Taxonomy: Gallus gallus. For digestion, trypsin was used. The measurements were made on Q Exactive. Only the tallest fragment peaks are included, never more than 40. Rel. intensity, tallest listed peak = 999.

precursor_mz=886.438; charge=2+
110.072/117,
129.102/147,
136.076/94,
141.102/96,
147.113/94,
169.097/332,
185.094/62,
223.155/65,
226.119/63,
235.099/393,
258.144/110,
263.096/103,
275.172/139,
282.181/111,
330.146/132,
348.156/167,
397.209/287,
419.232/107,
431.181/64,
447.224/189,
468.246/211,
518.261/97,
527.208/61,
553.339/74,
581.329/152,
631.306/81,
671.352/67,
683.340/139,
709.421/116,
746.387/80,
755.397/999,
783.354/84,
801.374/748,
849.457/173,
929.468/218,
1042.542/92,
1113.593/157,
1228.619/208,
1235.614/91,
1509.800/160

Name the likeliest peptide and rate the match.
C[Methylthio]IPALDALKPANEDQK (prob. 0.99)

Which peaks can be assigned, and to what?
y14^2+ 755.397; y7 801.374; PA internal 169.097; PALD internal 397.209; y8 929.468; PALDA internal 468.246; y11 1228.619; y14 1509.800; y10 1113.593; PALDAL internal 581.329; y1-H2O 129.102; b13-NH3^2+ 683.340; y2 275.172; IPA internal 282.181; y2-NH3 258.144; PA-CO internal 141.102; y1 147.113; y9 1042.542; b12-H2O 1235.614; y7-H2O 783.354; y14-H2O^2+ 746.387; y12^2+ 671.352; b4 431.181; PANED internal 527.208

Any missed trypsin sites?
Missed cleavages: none.

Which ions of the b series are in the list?
b4.